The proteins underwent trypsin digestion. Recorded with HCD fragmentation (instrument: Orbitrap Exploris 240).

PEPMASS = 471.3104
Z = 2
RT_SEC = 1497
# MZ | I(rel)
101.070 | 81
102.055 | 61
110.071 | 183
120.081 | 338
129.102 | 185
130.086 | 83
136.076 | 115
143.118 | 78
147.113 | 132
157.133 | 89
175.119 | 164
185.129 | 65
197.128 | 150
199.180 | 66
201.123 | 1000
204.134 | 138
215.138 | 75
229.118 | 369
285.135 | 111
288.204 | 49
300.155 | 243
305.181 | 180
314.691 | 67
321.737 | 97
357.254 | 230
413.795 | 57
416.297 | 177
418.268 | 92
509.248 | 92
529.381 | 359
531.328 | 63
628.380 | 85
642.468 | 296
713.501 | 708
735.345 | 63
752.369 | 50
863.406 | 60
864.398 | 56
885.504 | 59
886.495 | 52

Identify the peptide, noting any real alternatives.
DIALLKLR (confidence 0.95)

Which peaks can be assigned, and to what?
y1 (175.119) | y2 (288.204) | y3 (416.297) | y4 (529.381) | y5 (642.468) | y5(2+) (321.737) | y6 (713.501) | y6(2+) (357.254) | y7(2+) (413.795) | b2 (229.118) | b3 (300.155) | a2 (201.123) | int. IA-28 (157.133) | int. IA (185.129)
Likely also present: QLFHPEQLITGK, charge 3, m/z 470.93; its peaks: y1 (147.113) | y2 (204.134) | y3 (305.181) | y4 (418.268) | b6 (752.369) | y8 (885.504)